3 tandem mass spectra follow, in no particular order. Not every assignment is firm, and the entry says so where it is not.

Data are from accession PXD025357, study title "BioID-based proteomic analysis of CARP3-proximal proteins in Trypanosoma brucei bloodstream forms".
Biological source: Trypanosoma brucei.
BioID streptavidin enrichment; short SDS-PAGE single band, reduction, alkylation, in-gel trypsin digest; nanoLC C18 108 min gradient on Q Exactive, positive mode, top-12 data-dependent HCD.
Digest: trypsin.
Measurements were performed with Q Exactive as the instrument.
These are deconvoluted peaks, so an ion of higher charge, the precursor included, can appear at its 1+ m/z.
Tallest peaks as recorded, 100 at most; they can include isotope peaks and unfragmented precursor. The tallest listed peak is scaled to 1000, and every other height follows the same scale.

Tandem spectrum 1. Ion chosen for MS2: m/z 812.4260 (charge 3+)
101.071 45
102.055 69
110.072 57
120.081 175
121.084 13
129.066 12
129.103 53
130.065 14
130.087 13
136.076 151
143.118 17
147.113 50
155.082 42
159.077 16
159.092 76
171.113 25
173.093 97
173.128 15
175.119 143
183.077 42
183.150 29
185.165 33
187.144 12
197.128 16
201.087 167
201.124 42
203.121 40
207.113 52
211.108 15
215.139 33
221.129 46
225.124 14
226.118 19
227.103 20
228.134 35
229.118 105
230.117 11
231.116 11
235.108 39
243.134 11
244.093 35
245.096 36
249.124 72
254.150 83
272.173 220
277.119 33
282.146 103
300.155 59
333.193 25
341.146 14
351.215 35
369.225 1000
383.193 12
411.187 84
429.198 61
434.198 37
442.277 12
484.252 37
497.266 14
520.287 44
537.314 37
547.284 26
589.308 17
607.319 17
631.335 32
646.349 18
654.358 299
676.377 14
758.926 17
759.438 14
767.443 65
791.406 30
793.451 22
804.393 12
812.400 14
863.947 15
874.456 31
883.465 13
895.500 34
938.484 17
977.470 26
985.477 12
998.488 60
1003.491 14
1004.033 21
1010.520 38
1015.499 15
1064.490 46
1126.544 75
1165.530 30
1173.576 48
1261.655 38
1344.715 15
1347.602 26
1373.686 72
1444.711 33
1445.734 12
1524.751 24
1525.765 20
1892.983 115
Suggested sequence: EAVELPLTHASLYDQIGIDPPR via the M+1 peak
Match confidence: 99%
PTMs: none | Cleavages seen: 14 of 21
Matched peaks: y1 at 175.119, y2 at 272.173, y3 at 369.225, y4 at 484.252, y6 at 654.358, y7 at 767.443, y8 at 895.500, y9 at 1010.520, y14++ at 791.406, y17 at 1892.983, b2 at 201.087, b3 at 300.155, b4 at 429.198, b12++ at 631.335, y3-H2O at 351.215, y17-NH3++ at 938.484, b2-H2O at 183.077, b3-H2O at 282.146, b4-H2O at 411.187, a1 at 102.055, a2 at 173.093, internal AV-CO at 143.118, internal AS at 159.077, internal AV at 171.113, internal SL-CO at 173.128, internal LT-CO at 187.144, internal LT-H2O at 197.128, internal SL at 201.124, internal VE-H2O at 211.108, internal LT at 215.139, internal EL-H2O at 225.124, internal VE at 229.118, internal EL at 243.134, internal DQ at 244.093, internal GIDP at 383.193, internal PLTHA at 520.287, internal PLTHAS at 607.319, imm Q at 101.071, imm H at 110.072, imm Y at 136.076

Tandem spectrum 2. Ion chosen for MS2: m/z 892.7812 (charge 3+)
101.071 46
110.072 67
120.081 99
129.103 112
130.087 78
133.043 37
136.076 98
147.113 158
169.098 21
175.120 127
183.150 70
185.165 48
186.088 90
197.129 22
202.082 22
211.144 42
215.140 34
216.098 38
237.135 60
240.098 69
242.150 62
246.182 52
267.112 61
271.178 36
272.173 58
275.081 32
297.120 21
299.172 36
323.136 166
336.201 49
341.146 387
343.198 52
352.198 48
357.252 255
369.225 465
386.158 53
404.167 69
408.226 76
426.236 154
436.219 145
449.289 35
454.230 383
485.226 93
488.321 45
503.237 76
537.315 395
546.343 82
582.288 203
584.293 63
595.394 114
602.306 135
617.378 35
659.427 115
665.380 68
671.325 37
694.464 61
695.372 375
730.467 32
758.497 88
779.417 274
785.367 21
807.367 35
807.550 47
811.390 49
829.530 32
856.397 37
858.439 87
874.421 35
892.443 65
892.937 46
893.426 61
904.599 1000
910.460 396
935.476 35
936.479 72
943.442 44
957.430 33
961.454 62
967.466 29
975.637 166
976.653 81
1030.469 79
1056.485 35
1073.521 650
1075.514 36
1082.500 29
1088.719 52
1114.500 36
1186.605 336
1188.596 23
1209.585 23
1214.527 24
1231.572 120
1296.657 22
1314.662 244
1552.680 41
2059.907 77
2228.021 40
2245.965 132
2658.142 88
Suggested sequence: EHHVVSNASC(triox)TTNC(cam)LAPLVHVLVK
Match confidence: 85%
Alternative assignments: another sequence or form (15%)
PTMs: trioxidation on C10 and carbamidomethylation on C14 | Error: +2.2 ppm | Cleavages seen: 14 of 23
Matched peaks: y1 at 147.113, y2 at 246.182, y5 at 595.394, y6 at 694.464, y7 at 807.550, y8 at 904.599, y9 at 975.637, y9++ at 488.321, y10 at 1088.719, y15++ at 858.439, b2 at 267.112, b3 at 404.167, b4 at 503.237, b5 at 602.306, b8 at 874.421, b9 at 961.454, y1-H2O at 129.103, y1-NH3 at 130.087, b3-H2O at 386.158, b4-H2O at 485.226, b5-H2O at 584.293, b6-H2O at 671.325, b7-H2O at 785.367, b8-H2O at 856.397, b9-H2O at 943.442, internal HVV at 336.201, internal LVHV at 449.289, internal PLVHV at 546.343, internal PLVHVL at 659.427, imm H at 110.072, imm C(cam) at 133.043

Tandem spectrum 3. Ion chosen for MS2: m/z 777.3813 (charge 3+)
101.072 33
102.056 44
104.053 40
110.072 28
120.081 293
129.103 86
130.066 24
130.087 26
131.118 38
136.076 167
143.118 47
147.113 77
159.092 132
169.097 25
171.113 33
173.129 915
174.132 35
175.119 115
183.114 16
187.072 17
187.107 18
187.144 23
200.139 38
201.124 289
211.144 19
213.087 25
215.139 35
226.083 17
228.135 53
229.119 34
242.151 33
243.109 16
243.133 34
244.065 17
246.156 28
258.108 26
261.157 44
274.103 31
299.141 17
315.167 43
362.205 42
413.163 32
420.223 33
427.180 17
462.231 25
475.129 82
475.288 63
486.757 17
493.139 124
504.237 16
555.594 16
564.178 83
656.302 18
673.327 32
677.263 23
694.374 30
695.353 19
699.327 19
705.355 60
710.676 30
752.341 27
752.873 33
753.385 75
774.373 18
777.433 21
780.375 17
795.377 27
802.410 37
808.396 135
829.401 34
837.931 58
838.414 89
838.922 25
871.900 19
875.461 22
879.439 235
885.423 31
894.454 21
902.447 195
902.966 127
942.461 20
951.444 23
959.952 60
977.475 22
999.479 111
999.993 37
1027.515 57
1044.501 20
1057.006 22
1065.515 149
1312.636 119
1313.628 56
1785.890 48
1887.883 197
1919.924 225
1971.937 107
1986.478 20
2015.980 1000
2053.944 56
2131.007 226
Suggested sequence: not identified